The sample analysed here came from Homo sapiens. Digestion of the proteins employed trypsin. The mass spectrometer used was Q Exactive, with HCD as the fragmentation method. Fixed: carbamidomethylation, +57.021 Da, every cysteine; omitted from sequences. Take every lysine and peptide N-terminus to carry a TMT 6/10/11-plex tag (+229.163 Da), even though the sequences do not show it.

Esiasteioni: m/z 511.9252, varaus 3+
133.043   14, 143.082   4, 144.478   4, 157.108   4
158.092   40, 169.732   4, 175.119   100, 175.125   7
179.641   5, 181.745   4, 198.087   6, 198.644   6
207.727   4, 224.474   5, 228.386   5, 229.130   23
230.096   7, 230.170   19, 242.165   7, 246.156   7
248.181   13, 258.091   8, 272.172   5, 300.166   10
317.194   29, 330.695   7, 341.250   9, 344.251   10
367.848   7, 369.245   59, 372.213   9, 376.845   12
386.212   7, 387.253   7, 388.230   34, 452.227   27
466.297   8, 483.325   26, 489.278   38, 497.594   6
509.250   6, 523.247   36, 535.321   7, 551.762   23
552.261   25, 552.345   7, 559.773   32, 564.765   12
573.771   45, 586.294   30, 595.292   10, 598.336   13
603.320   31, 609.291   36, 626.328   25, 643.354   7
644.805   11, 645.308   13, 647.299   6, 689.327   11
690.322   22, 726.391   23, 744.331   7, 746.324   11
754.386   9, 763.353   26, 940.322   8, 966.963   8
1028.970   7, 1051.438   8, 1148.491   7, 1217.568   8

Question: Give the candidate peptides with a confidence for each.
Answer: RPCQCNTAAAR
Reliability: very strong, 99%
Alternatives: n/a

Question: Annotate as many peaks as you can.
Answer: y1 175.12, y2 246.16, y3 317.19, y4 388.23, y5 489.28, y6 603.32, y7 763.35, y9 1051.44, y10 1148.49, b2 483.33, b2^2+ 242.17, b3 643.35, b4^2+ 386.21, b6^2+ 523.25, b7^2+ 573.77, b8 1217.57, b8^2+ 609.29, b9^2+ 644.81, y1-H2O 157.11, y1-NH3 158.09, y2-NH3 229.13, y3-NH3 300.17, y6-NH3 586.29, y7-NH3 746.32, b2-NH3 466.30, b3-NH3 626.33, b4-NH3 754.39, b7-H2O^2+ 564.77, int(AA) 143.08, int(PC-CO) 230.10, int(PC) 258.09, imm C(cam) 133.04, whole tag 230.17, b9^2+ isotope 645.31

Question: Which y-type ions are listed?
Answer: y1, y2, y3, y4, y5, y6, y7, y9 and y10.

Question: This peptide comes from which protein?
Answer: Scavenger receptor class F member 1 (SCARF1, Q14162), residues 161 to 171.